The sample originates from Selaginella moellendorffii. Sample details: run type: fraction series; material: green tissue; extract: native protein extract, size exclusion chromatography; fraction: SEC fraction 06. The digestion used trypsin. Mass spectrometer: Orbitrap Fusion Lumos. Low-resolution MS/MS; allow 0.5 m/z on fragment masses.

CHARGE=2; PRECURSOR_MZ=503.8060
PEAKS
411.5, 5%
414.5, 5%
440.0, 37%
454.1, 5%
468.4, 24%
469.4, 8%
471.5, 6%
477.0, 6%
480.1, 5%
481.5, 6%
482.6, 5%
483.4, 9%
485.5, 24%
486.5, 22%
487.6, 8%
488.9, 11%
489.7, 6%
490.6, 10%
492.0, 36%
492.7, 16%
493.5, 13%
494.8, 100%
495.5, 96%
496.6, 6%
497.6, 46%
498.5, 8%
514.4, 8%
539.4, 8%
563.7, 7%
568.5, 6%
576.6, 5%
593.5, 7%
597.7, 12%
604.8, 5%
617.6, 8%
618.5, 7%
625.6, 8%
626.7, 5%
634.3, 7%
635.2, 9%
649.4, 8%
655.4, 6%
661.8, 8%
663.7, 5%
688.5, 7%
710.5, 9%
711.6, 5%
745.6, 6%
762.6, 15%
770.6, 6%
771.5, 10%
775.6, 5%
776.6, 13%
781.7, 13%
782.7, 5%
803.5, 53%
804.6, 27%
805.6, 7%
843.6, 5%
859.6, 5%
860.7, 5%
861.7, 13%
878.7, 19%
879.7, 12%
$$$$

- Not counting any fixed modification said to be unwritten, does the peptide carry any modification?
  No modifications to list.

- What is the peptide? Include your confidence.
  {"KPAIEPPVR": "firm"}

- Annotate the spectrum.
  precursor-H2O++ = 494.8, y8++ = 440.0, y4 = 468.4, y8 = 878.7, y7 = 781.7, y8-NH3 = 861.7, y5 = 597.7, y8 isotope = 879.7, y6 = 710.5, y4 isotope = 469.4, b5 = 539.4, y6 isotope = 711.6, y7 isotope = 782.7, y8-H2O = 860.7

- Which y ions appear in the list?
  y4, y5, y6, y7 and y8.

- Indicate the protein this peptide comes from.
  Transmembrane 9 superfamily member (SELMODRAFT_167843, D8R477), residues 464 to 472; the same sequence is also encoded elsewhere (other genes: 1).

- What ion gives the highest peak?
  It is precursor-H2O++ at m/z 494.8: the whole peptide after loss of water.